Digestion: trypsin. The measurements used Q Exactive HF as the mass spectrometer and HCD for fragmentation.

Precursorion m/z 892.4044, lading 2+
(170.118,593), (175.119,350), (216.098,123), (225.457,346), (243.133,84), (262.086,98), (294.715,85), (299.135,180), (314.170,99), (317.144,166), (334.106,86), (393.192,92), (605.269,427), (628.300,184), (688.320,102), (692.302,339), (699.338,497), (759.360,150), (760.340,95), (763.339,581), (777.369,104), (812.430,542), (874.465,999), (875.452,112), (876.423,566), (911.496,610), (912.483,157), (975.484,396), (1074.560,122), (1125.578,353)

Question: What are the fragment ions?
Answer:
175.119	y1
314.170	int(DVV)
334.106	b3
393.192	y3
605.269	y5
628.300	y6-CH4SO
692.302	y6
699.338	y7-CH4SO
763.339	y7
812.430	y8-CH4SO
876.423	y8
911.496	y9-CH4SO
975.484	y9
1074.560	y10

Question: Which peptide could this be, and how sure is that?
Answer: GEM(ox)NFDVVIASPDAM(ox)R
Assignment confidence: secure, 99%

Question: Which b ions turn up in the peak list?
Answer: b3.

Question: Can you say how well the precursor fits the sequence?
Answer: Error in ppm: +1.4 (calculated m/z 892.4031).

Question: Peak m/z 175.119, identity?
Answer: m/z 175.119 is due to y1, that is, the last residue (R), charge 1+.

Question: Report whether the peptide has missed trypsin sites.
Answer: The peptide contains none.